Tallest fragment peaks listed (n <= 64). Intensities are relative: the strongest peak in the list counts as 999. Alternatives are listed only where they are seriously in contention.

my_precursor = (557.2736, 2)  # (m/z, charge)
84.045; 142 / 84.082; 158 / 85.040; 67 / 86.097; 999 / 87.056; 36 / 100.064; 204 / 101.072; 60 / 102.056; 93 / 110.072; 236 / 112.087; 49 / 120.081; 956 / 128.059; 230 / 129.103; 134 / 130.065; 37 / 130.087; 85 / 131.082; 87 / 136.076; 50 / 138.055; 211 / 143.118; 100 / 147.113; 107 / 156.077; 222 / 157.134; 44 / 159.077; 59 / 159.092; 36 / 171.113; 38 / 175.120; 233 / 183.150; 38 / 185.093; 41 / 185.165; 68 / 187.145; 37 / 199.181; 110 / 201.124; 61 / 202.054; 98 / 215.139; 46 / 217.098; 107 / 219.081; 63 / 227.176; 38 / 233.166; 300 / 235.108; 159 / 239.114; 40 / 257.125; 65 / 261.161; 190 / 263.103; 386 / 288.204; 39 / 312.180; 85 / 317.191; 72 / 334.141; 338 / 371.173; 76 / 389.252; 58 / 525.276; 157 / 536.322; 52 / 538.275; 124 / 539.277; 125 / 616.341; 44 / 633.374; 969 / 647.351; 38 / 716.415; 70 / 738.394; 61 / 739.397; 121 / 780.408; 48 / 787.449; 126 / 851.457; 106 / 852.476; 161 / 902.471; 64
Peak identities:
  175.120 y1 +R
  288.204 y2 +L
  389.252 y3 +T
  536.322 y4 +F
  633.374 y5 +P
  317.191 y5^2+
  780.408 y6 +M(+15.99)
  263.103 b2 +FD
  334.141 b3 +A
  616.341 y5-NH3
  716.415 y6-CH4SO
  787.449 y7-CH4SO
  902.471 y8-CH4SO
  235.108 a2
  525.276 precursor-CH4SO^2+
  187.145 TL-CO internal
  215.139 TL internal
  219.081 AM(+15.99) internal
  86.097 Imm-L/I
  112.087 Imm-R-NH3
  120.081 Imm-F
Rank 1: FDAM(+15.99)PFTLR (99%)
Explained intensity: 52% | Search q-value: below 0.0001 | From protein: Proliferation-associated protein 2G4 (PA2G4, Q9UQ80) | Observed mass: 1112.533 Da | Order taken from the database: F1-D2

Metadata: Species of origin: Homo sapiens. Sample details: time: 7 h; method: label-free. Protease for the digest: trypsin. Which fragmentation method? HCD.